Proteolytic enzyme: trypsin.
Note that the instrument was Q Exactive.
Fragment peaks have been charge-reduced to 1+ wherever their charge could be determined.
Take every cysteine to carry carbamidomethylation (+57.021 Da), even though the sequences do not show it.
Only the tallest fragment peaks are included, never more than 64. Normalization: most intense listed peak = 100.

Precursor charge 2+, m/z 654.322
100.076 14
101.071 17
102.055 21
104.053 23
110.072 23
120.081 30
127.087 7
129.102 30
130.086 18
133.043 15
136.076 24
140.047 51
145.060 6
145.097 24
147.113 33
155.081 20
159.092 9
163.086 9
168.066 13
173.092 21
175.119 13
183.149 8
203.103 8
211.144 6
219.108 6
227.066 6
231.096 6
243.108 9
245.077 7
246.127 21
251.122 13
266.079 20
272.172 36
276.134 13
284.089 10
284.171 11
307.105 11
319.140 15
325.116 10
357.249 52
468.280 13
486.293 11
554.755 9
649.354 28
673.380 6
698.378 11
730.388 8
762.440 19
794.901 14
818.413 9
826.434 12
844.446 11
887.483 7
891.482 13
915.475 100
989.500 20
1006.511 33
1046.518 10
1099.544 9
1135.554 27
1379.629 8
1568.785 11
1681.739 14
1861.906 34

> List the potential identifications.
ATEDELYEPLK - 99%

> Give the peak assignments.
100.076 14 ?
101.071 17 ?
102.055 21 Imm-E
104.053 23 ?
110.072 23 ?
120.081 30 ?
127.087 7 ?
129.102 30 y1-H2O
130.086 18 y1-NH3
133.043 15 ?
136.076 24 Imm-Y
140.047 51 ?
145.060 6 ?
145.097 24 a2
147.113 33 y1
155.081 20 b2-H2O
159.092 9 ?
163.086 9 ?
168.066 13 ?
173.092 21 b2
175.119 13 ?
183.149 8 ?
203.103 8 ?
211.144 6 ?
219.108 6 ?
227.066 6 ?
231.096 6 ?
243.108 9 ?
245.077 7 ?
246.127 21 ?
251.122 13 ?
266.079 20 ?
272.172 36 ?
276.134 13 ?
284.089 10 ?
284.171 11 ?
307.105 11 ?
319.140 15 ?
325.116 10 ?
357.249 52 y3
468.280 13 y4-H2O
486.293 11 y4
554.755 9 ?
649.354 28 y5
673.380 6 ?
698.378 11 ?
730.388 8 ?
762.440 19 y6
794.901 14 ?
818.413 9 ?
826.434 12 ?
844.446 11 ?
887.483 7 ?
891.482 13 y7
915.475 100 ?
989.500 20 ?
1006.511 33 y8
1046.518 10 ?
1099.544 9 ?
1135.554 27 y9
1379.629 8 ?
1568.785 11 ?
1681.739 14 ?
1861.906 34 ?

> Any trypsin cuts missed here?
Count: 0.

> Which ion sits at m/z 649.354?
The ion at m/z 649.354 is y5, corresponding to the last 5 residues (YEPLK), charge 1+.

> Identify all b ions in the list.
b2.

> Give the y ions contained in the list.
y1, y3, y4, y5, y6, y7, y8 and y9.